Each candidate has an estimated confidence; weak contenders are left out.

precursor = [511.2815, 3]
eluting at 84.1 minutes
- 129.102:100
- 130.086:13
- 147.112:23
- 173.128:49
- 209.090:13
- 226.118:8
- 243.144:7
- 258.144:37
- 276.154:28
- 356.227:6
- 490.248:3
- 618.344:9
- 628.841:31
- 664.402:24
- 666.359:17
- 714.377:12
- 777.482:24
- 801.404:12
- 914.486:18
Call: SIERLDSIKVDEK - 0.50; or SIERLDSLKVDEK - 0.50
These differ only by I and L, which have the same mass.
Interpreted peaks for the leading candidate: 129.102: y1-H2O, 173.128: a2, 258.144: y2-H2O, 628.841: b11^2+, 276.154: y2, 147.112: y1, 914.486: b8, 666.359: y11^2+, 130.086: y1-NH3, 714.377: b6, 801.404: b7, 618.344: y5, 490.248: y4

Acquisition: The sample originates from Pseudomonas putida KT2440. The sample: strain: PaW85 (KT2440 isogenic); material: whole cells; genotype: wild type; medium: M9 glucose + casamino acids; time: mid-log phase. Cleaved with trypsin. Recorded on LTQ Orbitrap XL.